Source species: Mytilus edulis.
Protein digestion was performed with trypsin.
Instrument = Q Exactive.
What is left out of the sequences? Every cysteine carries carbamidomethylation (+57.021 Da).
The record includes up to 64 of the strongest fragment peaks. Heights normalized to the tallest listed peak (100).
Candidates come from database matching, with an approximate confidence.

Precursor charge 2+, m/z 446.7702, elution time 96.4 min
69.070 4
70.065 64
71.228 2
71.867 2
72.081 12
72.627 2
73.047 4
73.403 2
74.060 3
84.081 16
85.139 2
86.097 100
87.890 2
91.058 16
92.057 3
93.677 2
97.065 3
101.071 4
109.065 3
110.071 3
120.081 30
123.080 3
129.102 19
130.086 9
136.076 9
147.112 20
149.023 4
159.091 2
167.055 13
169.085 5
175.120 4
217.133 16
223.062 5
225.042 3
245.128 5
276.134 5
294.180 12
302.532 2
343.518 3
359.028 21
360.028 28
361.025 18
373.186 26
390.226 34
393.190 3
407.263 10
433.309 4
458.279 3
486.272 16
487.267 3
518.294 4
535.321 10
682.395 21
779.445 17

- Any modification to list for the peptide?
  None to report.

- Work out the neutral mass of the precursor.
  891.526 Da, i.e. (m/z − 1.00728) × 2.

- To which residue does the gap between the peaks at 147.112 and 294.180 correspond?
  The two peaks differ by 147.068; this matches phenylalanine (F), residue mass 147.068.

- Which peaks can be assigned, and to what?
  imm(L/I) at 86.097, imm(P) at 70.065, y6++ at 390.226, imm(F) at 120.081, internal PFQ at 373.186, y5 at 682.395, y1 at 147.112, y1-H2O at 129.102, y6 at 779.445, imm(K-NH3) at 84.081, internal PF-CO at 217.133, b4 at 486.272, y2 at 294.180, y3 at 407.263, y4 at 535.321, y1-NH3 at 130.086, internal PF at 245.128, internal FQ at 276.134, y4-NH3 at 518.294, imm(Q) at 101.071, a4 at 458.279

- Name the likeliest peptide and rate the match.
    IPFQLFK, 99%

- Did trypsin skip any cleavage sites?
  Count: 0.